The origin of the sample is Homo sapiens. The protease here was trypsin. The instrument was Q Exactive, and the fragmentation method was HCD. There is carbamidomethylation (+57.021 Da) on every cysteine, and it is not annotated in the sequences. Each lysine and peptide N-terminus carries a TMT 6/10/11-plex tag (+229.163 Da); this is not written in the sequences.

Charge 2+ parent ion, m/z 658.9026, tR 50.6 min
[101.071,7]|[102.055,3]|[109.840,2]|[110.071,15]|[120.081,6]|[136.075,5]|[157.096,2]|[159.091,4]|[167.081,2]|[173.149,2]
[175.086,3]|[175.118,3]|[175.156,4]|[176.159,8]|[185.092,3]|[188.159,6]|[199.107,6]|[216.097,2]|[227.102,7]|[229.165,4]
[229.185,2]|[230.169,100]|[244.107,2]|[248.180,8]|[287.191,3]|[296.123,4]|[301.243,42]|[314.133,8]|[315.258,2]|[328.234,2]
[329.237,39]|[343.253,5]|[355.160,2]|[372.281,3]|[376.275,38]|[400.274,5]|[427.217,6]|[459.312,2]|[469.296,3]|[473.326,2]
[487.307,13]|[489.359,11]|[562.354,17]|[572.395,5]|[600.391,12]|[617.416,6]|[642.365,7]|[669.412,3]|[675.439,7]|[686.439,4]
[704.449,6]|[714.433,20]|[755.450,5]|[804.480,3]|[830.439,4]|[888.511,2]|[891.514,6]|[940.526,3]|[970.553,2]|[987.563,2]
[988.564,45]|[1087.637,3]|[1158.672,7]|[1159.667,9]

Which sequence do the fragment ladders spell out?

The precursor at m/z 658.9026 with charge 2+ has a neutral mass of 1315.791 Da.

The y ions, taken from the C-terminus, build up from water plus a proton (19.018):
y1 376.275: +357.257 = K(+229.16)
y2 562.354: +186.079 = W
y3 675.439: +113.085 = L/I
y4 804.480: +129.041 = E
y5 891.514: +87.034 = S
y6 988.564: +97.050 = P
Remaining mass between the last y ion and MH+: 328.23 = V with the terminal +229.16

b series read N-terminus first; origin at a proton (1.007):
b1 329.237: +328.230 = V with the terminal +229.16
b? 642.365: +313.128 = unidentified residues
b? 755.450: +113.085 = L/I
Difference between MH+ less water and the last b ion: 543.34 = a gap that may be K(+229.16) + W (this step gives no order)

VPSELWK matches; calculated mass 1315.791 Da. Note that the steps do not separate L from I.

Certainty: 99%
Fragment ions: 376.275 y1 | 562.354 y2 | 675.439 y3 | 804.480 y4 | 891.514 y5 | 988.564 y6 | 329.237 b1 | 642.365 b4 | 755.450 b5 | 970.553 y6-H2O | 301.243 a1 | 296.123 int. PSE-H2O | 314.133 int. PSE | 427.217 int. PSEL | 102.055 imm. E | 159.091 imm. W | 230.169 cleaved tag